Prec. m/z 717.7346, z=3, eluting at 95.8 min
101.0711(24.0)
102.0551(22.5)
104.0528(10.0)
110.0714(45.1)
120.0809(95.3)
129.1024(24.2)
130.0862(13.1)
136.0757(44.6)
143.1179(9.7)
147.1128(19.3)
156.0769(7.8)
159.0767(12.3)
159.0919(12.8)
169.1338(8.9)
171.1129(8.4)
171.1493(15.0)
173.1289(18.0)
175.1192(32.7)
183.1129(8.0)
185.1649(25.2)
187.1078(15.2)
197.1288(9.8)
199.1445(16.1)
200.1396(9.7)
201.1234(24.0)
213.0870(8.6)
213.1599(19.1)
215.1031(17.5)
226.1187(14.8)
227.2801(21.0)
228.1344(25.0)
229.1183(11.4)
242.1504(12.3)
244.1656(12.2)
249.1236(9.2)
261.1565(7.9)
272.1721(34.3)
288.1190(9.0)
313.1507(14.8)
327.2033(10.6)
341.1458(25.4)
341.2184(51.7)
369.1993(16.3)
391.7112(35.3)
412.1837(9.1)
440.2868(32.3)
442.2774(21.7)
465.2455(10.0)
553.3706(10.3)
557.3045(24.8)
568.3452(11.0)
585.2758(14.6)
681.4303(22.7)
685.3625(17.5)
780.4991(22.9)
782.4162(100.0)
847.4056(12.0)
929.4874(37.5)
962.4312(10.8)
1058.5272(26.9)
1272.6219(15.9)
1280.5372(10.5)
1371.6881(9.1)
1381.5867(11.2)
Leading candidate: IVQVIGAVVDVEFPQDAVPR
Confidence: 99%
Formula: C98H159N25O29; Precursor error: +3.9 ppm; Explained intensity: 71%; Bond coverage: 15 of 19; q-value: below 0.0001
Identified fragments: y7 782.4162, imm. F 120.0809, b3 341.2184, y8 929.4874, y7^2 391.7112, y2 272.1721, y1 175.1192, b4 440.2868, y9 1058.5272, PQD internal 341.1458, a2 185.1649, VQ internal 228.1344, y5 557.3045, VE-CO internal 201.1234, imm. Q 101.0711, b8 780.4991, b7 681.4303, imm. E 102.0551, y4 442.2774, b2 213.1599, VD internal 215.1031, y6 685.3625, VV internal 199.1445, y11 1272.6219, VD-CO internal 187.1078, VV-CO internal 171.1493, PQ internal 226.1187, IGA internal 242.1504, VE internal 229.1183, VQV internal 327.2033, b5 553.3706, y8^2 465.2455, VP internal 197.1288, IG-CO internal 143.1179, VQ-CO internal 200.1396, PQDA internal 412.1837, y12 1371.6881, VP-CO internal 169.1338, IG internal 171.1129
Probable second peptide in the scan: ETGAIVVVTGEMDYVTDGHR, 3+, precursor 717.01. Ions: b3 288.1190, y3 369.1993, y5 585.2758, y7 847.4056, y8 962.4312

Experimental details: For digestion, trypsin was used. The fragments were produced by HCD.